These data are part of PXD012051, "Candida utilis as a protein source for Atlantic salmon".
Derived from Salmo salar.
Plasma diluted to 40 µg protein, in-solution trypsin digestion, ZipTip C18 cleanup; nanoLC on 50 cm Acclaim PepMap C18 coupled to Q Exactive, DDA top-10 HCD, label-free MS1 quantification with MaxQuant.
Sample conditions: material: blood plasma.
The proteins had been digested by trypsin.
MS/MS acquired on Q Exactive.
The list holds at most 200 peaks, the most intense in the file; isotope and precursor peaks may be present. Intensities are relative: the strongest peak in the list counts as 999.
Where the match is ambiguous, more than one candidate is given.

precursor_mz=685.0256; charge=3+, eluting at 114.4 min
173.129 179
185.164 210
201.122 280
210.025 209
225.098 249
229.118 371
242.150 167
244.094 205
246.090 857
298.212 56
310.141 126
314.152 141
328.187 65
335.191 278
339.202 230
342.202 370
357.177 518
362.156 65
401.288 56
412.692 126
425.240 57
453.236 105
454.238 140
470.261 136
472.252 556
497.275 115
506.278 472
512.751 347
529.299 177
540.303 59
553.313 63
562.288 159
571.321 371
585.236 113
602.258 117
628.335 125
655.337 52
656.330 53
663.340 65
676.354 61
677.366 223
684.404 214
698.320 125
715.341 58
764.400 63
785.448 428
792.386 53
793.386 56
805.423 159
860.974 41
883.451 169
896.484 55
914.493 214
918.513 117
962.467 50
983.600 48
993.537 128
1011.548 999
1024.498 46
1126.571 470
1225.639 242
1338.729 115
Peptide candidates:
1. MNLQDLLVDPETIVHSTK (confidence 0.99)
Modifications: none
Elemental formula: C89H149N23O30S
Calculated monoisotopic mass: 2052.0561 Da
Explained intensity: 69%
Backbone bonds with an ion: 11 of 17
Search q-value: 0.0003
From protein: Leucine-rich repeat-containing protein DDB_G0290503 isoform X1 (LOC106569441, A0ABM3CUI0)
Location: 2123-2140
Species: Salmo salar
Order not shown by the fragments: M1-N2, L3-D5, T12-I13, S16-K18
Annotation: 201.122 is int DL-CO, 225.098 is int HS, 229.118 is int DL, 242.150 is int LQ, 244.094 is int QD, 246.090 is b2, 328.187 is int LVD, 335.191 is y3, 342.202 is int DLL, 357.177 is int LQD, 425.240 is int LVDP, 454.238 is y4-H2O, 470.261 is int LQDL, 472.252 is y4, 497.275 is y9-H2O²⁺, 506.278 is y9²⁺, 540.303 is int PETIV, 553.313 is y5-H2O, 571.321 is y5, 585.236 is b5-NH3, 602.258 is b5, 698.320 is b6-NH3, 715.341 is b6, 785.448 is y7, 896.484 is y8-H2O, 914.493 is y8, 993.537 is y9-H2O, 1011.548 is y9, 1024.498 is b9-H2O, 1126.571 is y10, 1225.639 is y11, 1338.729 is y12